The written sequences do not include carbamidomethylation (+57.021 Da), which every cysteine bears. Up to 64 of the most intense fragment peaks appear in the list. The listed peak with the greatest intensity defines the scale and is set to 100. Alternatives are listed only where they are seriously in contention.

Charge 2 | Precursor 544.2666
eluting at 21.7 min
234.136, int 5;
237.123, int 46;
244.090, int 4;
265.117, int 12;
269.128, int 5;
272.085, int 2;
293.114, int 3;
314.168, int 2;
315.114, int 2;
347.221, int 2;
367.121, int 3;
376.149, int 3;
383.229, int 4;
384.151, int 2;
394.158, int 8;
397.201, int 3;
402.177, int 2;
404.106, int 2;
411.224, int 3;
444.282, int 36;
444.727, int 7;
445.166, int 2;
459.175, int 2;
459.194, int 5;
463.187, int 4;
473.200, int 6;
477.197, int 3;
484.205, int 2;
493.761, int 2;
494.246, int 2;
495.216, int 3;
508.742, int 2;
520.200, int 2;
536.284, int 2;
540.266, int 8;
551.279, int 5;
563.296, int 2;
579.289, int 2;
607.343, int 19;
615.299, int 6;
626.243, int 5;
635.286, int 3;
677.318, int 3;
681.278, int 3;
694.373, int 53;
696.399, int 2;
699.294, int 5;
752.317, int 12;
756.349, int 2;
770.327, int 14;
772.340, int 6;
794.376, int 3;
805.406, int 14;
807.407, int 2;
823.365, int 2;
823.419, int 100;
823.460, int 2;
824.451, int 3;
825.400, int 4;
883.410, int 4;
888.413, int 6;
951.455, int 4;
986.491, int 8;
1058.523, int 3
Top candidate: TYESYPLSK
ID confidence: 99%
Modifications: none; Elemental formula: C50H74N10O17; Calculated mass: 1086.5233 Da; Precursor mass error: -4.3 ppm; Intensity explained: 63%; Bonds covered: 5 of 8; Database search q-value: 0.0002; Precursor neutral mass: 1086.519 Da
Annotation: {"y4": 444.28, "y5": 607.34, "y6": 694.37, "y7": 823.42, "y8": 986.49, "b2": 265.12, "b3": 394.16, "y7-H2O": 805.41, "b3-H2O": 376.15, "b4-H2O": 463.19, "b5-H2O": 626.24, "a2": 237.12, "internal YE": 293.11, "internal ESYP": 477.20}
Probably co-isolated: ADGASAPEAIEG, 2+, precursor 544.25. Ions: b3 244.09, b6 473.20, y6 615.30, b8 699.29, b9 770.33, b10 883.41

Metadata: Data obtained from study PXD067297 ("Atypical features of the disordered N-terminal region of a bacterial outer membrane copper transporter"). Sampled organism(s): Caulobacter vibrioides NA1000. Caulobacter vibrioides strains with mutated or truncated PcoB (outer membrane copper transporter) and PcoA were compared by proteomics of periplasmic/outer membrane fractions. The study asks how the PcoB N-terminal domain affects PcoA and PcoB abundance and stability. Protease used: trypsin. Acquisition was done on timsTOF Pro.